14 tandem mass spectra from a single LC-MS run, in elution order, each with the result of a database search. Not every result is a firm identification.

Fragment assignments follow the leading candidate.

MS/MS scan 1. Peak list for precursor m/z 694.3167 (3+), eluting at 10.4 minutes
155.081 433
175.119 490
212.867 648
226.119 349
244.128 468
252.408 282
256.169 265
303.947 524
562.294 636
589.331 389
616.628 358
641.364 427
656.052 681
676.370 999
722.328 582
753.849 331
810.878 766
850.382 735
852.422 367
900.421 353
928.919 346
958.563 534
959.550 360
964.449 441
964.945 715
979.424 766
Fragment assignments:
* 175.119 = y1
* 562.294 = y5
* 722.328 = y6
* 850.382 = y7
* 979.424 = y8
* 753.849 = y14++
* 810.878 = y15++
Candidates: {"SEDKNGDVAGKEQC[Carbamidomethyl]SSNVR picked at isotope +1": "highly likely"}
Modifications: carbamidomethylation on C14
Matched intensity: 33%
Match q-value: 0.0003
Neutral mass: 2079.928 Da (M+1 peak)

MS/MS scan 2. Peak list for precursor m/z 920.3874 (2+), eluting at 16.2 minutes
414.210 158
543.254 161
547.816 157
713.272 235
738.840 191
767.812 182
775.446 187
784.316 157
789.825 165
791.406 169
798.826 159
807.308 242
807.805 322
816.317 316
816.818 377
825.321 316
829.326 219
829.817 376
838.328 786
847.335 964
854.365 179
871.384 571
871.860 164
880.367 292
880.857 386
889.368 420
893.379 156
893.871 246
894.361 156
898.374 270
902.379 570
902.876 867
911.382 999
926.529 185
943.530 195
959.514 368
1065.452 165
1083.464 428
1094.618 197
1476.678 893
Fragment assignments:
* 414.210 = b3
* 543.254 = b4
* 871.384 = b7
* 1083.464 = b9
* 789.825 = b14++
* 847.335 = b15++
* 854.365 = b7-NH3
* 1065.452 = b9-H2O
* 838.328 = b15-H2O++
* 911.382 = parent-H2O++
Candidates: {"QREEQAEPDGTEVADK with a calcium ion in place of two protons (+37.947 Da); the site is not settled": "about even"}
Neutral mass: 1838.760 Da

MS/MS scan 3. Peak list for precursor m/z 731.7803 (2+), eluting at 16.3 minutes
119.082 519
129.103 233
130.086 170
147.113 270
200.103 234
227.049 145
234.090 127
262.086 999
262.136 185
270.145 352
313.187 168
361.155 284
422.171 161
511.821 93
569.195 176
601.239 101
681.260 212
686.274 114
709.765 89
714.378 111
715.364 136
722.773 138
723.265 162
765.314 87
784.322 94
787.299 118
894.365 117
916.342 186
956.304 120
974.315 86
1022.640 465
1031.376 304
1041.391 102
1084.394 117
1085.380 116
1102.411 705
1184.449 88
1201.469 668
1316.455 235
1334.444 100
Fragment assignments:
* 147.113 = y1
* 262.136 = y2
* 422.171 = y3
* 765.314 = y7
* 894.365 = y8
* 1031.376 = y9
* 1102.411 = y10
* 1201.469 = y11
* 601.239 = y11++
* 681.260 = y12++
* 262.086 = b2
* 361.155 = b3
* 569.195 = b5
* 1041.391 = b10
* 1316.455 = b12
* 129.103 = y1-H2O
* 130.086 = y1-NH3
* 1084.394 = y10-H2O
* 1085.380 = y10-NH3
* 1184.449 = y11-NH3
* 234.090 = a2
* 722.773 = parent-H2O++
* 723.265 = parent-NH3++
Candidates: {"TC[Carbamidomethyl]VADESAANC[Carbamidomethyl]DK with a sodium ion in place of a proton (+21.982 Da); the site is not settled": "highly likely"}
Neutral mass: 1461.546 Da

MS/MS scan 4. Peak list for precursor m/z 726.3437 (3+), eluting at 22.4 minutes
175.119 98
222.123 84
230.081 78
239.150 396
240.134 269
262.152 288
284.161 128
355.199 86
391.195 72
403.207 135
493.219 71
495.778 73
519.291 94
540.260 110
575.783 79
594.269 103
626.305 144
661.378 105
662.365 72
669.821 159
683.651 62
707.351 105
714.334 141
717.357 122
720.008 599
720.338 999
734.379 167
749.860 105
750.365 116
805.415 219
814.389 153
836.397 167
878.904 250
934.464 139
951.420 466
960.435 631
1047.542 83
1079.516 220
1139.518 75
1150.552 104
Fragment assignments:
* 175.119 = y1
* 734.379 = y5
* 717.357 = y5-NH3
* 720.008 = parent-H2O+++
* 720.338 = parent-NH3+++
Candidates: {"QAEEAEEQANTQLSRC[Carbamidomethyl]RR picked at isotope +1": "about even"}
Neutral mass: 2176.009 Da (M+1 peak)

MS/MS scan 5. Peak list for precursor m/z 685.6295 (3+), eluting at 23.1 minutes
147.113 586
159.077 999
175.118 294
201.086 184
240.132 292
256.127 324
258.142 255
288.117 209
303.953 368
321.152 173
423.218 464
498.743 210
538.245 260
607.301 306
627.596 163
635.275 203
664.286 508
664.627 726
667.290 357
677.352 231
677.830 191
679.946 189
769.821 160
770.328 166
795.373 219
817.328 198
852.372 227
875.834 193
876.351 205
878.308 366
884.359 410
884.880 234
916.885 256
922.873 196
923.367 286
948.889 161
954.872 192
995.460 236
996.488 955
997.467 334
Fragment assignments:
* 147.113 = y1
* 423.218 = y3
* 538.245 = y4
* 667.290 = y5
* 795.373 = y6
* 884.359 = y14++
* 948.889 = y15++
* 159.077 = b2
* 288.117 = b3
* 954.872 = b16++
* 258.142 = y2-H2O
* 852.372 = y14-CH4SO++
* 664.286 = parent-CH4SO+++
* 679.946 = parent-NH3+++
* 664.627 = parent-CH4SO+++ iso1
Candidates: {"SAETEKEM[Oxidation]ANMKEDFEK and a sodium ion in place of a proton (+21.982 Da), position not fixed by the fragments": "less likely", "SAETEKEMANM[Oxidation]KEDFEK plus a sodium ion in place of a proton (+21.982 Da), site not determined": "less likely"}
Same sequence; the site is what is uncertain.
Neutral mass: 2053.867 Da

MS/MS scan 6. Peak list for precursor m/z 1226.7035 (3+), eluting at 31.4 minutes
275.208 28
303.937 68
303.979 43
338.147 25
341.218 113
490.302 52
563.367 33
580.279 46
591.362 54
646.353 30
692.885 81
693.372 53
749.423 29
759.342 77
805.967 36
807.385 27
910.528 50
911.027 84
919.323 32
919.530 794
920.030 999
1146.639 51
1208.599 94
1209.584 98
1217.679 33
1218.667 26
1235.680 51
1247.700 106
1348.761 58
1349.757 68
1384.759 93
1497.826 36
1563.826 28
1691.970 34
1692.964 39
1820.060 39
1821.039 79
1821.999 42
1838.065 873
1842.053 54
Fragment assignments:
* 275.208 = y2
* 1146.639 = y21++
* 1384.759 = b14
* 1497.826 = b15
* 910.528 = b8-H2O
Candidates: {"YPGWVILVGTGALGLLLLFLLGYGWAAAC[Carbamidomethyl]AGARKK picked at isotope +2": "about even"}
Neutral mass: 3677.089 Da (M+2 peak)

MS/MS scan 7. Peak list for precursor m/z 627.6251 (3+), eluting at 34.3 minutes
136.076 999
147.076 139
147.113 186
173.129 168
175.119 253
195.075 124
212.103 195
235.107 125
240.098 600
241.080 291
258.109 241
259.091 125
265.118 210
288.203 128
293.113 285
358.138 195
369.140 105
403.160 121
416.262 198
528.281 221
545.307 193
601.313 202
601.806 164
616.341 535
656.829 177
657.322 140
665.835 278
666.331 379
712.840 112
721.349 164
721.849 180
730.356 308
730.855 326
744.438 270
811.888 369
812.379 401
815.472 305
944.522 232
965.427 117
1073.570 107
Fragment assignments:
* 175.119 = y1
* 416.262 = y3
* 545.307 = y4
* 616.341 = y5
* 744.438 = y6
* 815.472 = y7
* 944.522 = y8
* 1073.570 = y9
* 601.806 = y10++
* 666.331 = y11++
* 730.855 = y12++
* 812.379 = y13++
* 258.109 = b2
* 528.281 = y4-NH3
* 657.322 = y11-H2O++
* 721.849 = y12-H2O++
* 240.098 = b2-H2O
* 241.080 = b2-NH3
* 403.160 = b3-H2O
* 259.091 = int. EE
* 265.118 = int. YE-CO
* 293.113 = int. YE
* 136.076 = Y immonium
Candidates: {"EQYEEET[Formyl]EAKAELQR": "more likely than not", "EQYEEEQEAKAELQR picked at isotope +1": "less likely"}
The fragments do not clearly separate these candidates.
Neutral mass: 1879.853 Da

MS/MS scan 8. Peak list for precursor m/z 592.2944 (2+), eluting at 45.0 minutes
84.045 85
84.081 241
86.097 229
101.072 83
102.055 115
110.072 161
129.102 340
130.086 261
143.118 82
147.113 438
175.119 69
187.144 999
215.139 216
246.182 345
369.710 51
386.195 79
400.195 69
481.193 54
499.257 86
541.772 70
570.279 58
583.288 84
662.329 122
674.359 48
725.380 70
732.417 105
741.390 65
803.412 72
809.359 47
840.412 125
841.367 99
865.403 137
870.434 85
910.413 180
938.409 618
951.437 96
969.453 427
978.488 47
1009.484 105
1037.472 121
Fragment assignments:
* 147.113 = y1
* 246.182 = y2
* 725.380 = y6
* 840.412 = y7
* 969.453 = y8
* 541.772 = y9++
* 215.139 = b2
* 938.409 = b8
* 1037.472 = b9
* 129.102 = y1-H2O
* 130.086 = y1-NH3
* 951.437 = y8-H2O
* 187.144 = a2
* 910.413 = a8
* 1009.484 = a9
* 583.288 = parent-H2O++
* 84.045 = E-H2O immonium
* 84.081 = K-NH3 immonium
* 86.097 = L/I immonium
* 101.072 = Q immonium
* 102.055 = E immonium
Candidates: {"TLEDQLSEVK and a sodium ion in place of a proton (+21.982 Da), position not fixed by the fragments": "highly likely"}
Neutral mass: 1182.574 Da

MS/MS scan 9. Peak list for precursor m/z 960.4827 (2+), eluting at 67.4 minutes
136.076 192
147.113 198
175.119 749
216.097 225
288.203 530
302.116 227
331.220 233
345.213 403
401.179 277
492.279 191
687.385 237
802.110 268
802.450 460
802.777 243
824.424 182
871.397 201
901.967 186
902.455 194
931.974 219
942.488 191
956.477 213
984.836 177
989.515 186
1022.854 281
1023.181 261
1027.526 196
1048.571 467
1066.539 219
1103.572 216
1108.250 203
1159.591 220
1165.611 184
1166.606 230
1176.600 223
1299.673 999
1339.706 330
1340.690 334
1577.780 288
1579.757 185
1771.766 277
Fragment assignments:
* 147.113 = y1
* 345.213 = y3
* 492.279 = y4
* 1048.571 = y10
* 1339.706 = y12
* 1159.591 = y11-NH3
* 302.116 = b3-H2O
* 136.076 = Y immonium
Candidates: {"STMLM[Oxidation]YQSPTTGLFPTK picked at isotope +1": "more likely than not"}
Neutral mass: 1918.951 Da (M+1 peak)

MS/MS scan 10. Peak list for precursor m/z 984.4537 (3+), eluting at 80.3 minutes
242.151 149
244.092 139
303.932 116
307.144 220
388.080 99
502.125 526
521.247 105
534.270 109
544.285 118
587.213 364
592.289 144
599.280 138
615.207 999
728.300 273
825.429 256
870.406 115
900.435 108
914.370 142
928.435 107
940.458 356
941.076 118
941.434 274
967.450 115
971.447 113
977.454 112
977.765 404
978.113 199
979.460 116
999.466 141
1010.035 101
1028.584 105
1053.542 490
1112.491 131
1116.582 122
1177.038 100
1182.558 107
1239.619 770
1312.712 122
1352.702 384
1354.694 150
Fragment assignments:
* 599.280 = y5
* 928.435 = y8
* 999.466 = y9
* 242.151 = b2
* 1177.038 = b21++
Candidates: {"QIDQEKSELQASLEEAEASLEHEEGK with an aluminium ion in place of three protons (+23.958 Da) (unlocalised)": "about even"}
Neutral mass: 2950.339 Da

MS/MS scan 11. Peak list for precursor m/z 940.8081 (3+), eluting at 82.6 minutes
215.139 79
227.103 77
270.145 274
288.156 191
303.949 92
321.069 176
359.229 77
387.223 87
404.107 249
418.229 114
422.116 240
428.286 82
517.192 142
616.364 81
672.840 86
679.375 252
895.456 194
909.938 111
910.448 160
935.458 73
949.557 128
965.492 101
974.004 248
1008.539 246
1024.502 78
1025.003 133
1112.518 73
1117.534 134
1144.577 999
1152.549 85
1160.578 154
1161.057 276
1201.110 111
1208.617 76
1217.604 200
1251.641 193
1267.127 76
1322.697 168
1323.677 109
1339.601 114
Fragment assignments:
* 679.375 = y5
* 895.456 = y7
* 1008.539 = y8
* 1322.697 = y12
* 909.938 = y16++
* 1024.502 = y18++
* 1117.534 = y19++
* 1161.057 = y20++
* 1217.604 = y21++
* 1267.127 = y22++
* 288.156 = b3
* 387.223 = b4
* 1323.677 = b24++
* 1152.549 = y20-NH3++
* 1208.617 = y21-H2O++
* 270.145 = b3-H2O
* 359.229 = a4
* 910.448 = y16++ iso1
* 1025.003 = y18++ iso1
Candidates: {"TSVVLSWTKPDFDGGSIITDYLVER + a sodium ion in place of a proton (+21.982 Da) (site open)": "about even"}
Neutral mass: 2819.402 Da

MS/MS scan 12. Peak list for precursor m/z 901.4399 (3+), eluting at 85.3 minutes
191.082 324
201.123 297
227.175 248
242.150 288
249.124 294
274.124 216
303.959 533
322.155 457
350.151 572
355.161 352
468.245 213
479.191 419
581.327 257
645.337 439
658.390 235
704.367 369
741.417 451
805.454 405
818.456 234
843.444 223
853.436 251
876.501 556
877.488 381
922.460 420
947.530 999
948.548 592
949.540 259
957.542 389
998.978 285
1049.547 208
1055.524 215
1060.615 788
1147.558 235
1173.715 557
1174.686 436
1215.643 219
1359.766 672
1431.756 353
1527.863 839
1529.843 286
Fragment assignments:
* 645.337 = y6
* 957.542 = y9
* 998.978 = y17++
* 1055.524 = y18++
* 350.151 = b2
* 479.191 = b3
* 201.123 = y2-NH3
* 322.155 = a2
Candidates: {"YWELIYEDC[Carbamidomethyl]MDLIAKLPC[Carbamidomethyl]VAAK picked at isotope +1": "highly likely"}
Modifications: carbamidomethylation on C9 and carbamidomethylation on C18
Matched intensity: 19%
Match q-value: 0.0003
Neutral mass: 2701.298 Da (M+1 peak)

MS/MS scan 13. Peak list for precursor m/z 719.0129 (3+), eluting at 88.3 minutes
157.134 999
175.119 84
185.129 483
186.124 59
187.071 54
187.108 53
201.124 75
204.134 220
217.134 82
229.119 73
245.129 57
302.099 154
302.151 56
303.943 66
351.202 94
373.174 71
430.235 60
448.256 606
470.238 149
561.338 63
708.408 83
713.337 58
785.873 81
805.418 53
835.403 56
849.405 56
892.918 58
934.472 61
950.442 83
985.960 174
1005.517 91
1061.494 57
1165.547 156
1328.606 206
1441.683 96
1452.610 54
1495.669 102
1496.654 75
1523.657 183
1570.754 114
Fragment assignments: nothing assigned
Candidates: unknown
Neutral mass: 2154.017 Da

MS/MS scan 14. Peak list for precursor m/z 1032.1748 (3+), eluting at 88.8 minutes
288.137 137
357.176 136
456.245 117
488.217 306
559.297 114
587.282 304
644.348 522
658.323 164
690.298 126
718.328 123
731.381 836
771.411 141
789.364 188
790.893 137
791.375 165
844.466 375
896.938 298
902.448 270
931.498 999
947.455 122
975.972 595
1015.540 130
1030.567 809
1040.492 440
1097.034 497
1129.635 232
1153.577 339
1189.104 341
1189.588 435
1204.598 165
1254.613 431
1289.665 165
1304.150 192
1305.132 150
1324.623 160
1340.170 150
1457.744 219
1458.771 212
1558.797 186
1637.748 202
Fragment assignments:
* 644.348 = y6
* 731.381 = y7
* 844.466 = y8
* 931.498 = y9
* 1030.567 = y10
* 1129.635 = y11
* 1289.665 = y12
* 1457.744 = y14
* 1558.797 = y15
* 896.938 = y17++
* 947.455 = y18++
* 975.972 = y19++
* 1040.492 = y20++
* 1097.034 = y21++
* 1153.577 = y22++
* 1189.104 = y23++
* 1254.613 = y24++
* 1304.150 = y25++
* 288.137 = b3
* 488.217 = b5
* 587.282 = b6
* 718.328 = b7
* 789.364 = b8
* 902.448 = b9
* 1015.540 = b10
* 1637.748 = b16
* 357.176 = int. GVEA
Candidates: {"MGVEAVMALLEGTPDTPAC[Carbamidomethyl]VVSLSGNQAVR with a sodium ion in place of a proton (+21.982 Da) (unlocalised)": "highly likely"}
Neutral mass: 3093.503 Da

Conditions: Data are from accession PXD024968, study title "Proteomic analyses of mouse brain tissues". In terms of species, the sample is from Mus musculus. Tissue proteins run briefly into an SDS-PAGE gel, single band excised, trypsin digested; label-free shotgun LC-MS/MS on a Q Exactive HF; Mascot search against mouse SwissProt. Digest: trypsin. Acquisition details: instrument Q Exactive HF, fragmentation HCD.